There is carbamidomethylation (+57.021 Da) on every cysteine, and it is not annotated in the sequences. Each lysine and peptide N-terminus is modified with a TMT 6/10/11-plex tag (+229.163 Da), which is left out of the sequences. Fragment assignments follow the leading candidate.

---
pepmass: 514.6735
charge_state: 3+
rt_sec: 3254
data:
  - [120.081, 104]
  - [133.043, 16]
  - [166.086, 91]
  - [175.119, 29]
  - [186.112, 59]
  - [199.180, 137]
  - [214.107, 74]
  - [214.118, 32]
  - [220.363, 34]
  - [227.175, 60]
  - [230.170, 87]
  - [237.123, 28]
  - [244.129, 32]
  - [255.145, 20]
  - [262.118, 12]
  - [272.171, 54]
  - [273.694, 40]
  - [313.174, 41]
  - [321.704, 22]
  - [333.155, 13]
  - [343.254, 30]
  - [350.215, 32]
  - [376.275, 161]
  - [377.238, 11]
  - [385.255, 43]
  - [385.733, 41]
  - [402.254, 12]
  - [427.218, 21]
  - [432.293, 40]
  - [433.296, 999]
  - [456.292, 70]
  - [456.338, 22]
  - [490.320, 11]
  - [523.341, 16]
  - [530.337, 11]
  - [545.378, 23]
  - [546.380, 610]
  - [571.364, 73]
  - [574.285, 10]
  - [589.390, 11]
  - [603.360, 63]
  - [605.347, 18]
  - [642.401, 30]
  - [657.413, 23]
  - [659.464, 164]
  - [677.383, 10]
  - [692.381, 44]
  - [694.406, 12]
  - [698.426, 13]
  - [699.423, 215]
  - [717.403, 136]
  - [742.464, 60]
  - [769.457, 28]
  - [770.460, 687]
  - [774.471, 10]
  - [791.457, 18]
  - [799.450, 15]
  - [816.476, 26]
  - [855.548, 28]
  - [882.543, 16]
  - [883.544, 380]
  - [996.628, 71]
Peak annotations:
y1 +K: 376.28
y2 +G: 433.30
y3 +I: 546.38
y3^2: 273.69
y4 +I: 659.46
b1 +L: 343.25
b2 +L: 456.34
b3 +D: 571.36
b4 +A: 642.40
b5 +G: 699.42
b6 +A: 770.46
b7 +I: 883.54
b8 +I: 996.63
a6: 742.46
a7: 855.55
internal II-CO: 199.18
internal II: 227.18
tag ion: 230.17
Interpretation: LLDAGAIIIGK (99%)
PTMs: only the fixed ones
Mass error: +1.9 ppm
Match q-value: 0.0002
Protein: Glutamyl-tRNA(Gln) amidotransferase subunit A (gatA, A0ABX6NMF5)
Protein positions: 110-120
Stretches of unproven order: none

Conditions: The biological source of the sample is Oceanidesulfovibrio marinus. The proteins had been digested by trypsin. Instrument and fragmentation method: Q Exactive Plus, HCD.